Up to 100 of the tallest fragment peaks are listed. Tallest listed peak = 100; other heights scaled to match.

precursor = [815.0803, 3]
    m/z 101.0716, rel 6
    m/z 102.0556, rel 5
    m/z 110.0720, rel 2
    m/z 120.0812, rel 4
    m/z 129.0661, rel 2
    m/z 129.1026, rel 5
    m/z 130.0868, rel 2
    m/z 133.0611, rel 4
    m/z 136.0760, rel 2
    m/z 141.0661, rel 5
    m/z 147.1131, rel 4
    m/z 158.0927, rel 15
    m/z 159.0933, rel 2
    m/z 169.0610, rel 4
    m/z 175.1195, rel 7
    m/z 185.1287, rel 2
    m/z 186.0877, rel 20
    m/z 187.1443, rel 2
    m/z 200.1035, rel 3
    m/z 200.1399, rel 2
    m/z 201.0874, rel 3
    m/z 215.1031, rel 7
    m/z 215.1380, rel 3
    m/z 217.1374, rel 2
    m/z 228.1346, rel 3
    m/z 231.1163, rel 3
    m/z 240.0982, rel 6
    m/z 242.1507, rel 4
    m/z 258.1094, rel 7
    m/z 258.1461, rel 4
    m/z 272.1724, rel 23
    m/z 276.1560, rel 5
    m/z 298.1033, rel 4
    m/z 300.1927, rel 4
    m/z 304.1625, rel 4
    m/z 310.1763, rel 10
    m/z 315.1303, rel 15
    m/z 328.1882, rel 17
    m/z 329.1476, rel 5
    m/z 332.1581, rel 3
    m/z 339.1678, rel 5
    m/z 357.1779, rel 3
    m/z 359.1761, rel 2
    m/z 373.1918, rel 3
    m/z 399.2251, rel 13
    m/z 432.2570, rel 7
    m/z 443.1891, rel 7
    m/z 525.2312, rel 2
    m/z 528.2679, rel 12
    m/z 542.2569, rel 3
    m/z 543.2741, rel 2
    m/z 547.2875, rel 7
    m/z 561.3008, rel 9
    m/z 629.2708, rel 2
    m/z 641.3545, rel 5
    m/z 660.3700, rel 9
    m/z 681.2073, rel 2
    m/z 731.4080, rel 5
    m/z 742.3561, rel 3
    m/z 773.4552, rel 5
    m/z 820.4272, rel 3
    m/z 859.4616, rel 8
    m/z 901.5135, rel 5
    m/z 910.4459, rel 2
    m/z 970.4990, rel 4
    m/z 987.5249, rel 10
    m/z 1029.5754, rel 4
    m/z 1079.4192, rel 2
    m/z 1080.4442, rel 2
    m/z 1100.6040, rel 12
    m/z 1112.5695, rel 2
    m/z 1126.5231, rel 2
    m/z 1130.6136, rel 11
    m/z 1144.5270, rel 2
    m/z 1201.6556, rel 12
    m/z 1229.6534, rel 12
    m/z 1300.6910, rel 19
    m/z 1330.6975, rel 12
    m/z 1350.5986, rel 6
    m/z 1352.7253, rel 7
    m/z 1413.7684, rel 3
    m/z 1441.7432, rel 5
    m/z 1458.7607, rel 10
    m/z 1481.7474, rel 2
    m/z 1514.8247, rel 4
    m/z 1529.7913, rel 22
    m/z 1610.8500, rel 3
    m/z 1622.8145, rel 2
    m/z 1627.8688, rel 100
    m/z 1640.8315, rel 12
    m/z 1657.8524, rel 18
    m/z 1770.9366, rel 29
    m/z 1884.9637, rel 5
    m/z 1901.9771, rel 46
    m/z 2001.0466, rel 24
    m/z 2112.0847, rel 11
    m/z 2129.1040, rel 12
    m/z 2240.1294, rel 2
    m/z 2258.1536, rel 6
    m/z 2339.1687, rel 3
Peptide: NAQ(deam)QVMLQAQEATQQLVEKER
Assignment confidence: very high, 99%
Elemental formula: C101H171N31O37S
Calculated mass: 2442.2173 Da
Precursor error: +0.7 ppm
Explained intensity: 52%
Backbone bonds with an ion: 19 of 20
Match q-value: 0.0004
Protein: Kinesin-like protein (Tb10.61.1750, Q388B7)
Measured neutral mass: 2442.219 Da
Labelled peaks:
175.12 y1
304.16 y2
432.26 y3
561.30 y4
660.37 y5
773.46 y6
901.51 y7
1029.58 y8
1130.61 y9
1201.66 y10
1330.70 y11
1458.76 y12
1529.79 y13
1657.85 y14
1770.94 y15
1901.98 y16
2001.05 y17
2129.10 y18
2258.15 y19
186.09 b2
315.13 b3
443.19 b4
542.26 b5
1441.74 y12-17
1640.83 y14-17
820.43 y14-18^2+
1884.96 y16-17
2112.08 y18-17
2240.13 y19-18
169.06 b2-17
298.10 b3-17
525.23 b5-17
158.09 a2
200.10 internal QA
200.14 internal QV-28
201.09 internal AQ(deam)
228.13 internal QV
231.12 internal VM
242.15 internal LQ
258.11 internal Q(deam)Q
258.15 internal EK
329.15 internal AQ(deam)Q
357.18 internal Q(deam)QV
359.18 internal QVM
373.19 internal MLQ
101.07 imm(Q)
102.06 imm(E)

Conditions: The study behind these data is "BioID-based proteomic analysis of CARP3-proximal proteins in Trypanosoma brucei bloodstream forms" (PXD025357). The analysed material came from Trypanosoma brucei. Experimental condition: material: cells; time: bloodstream form. The proteins had been digested by trypsin. The instrument was Q Exactive. These are deconvoluted peaks, so an ion of higher charge, the precursor included, can appear at its 1+ m/z.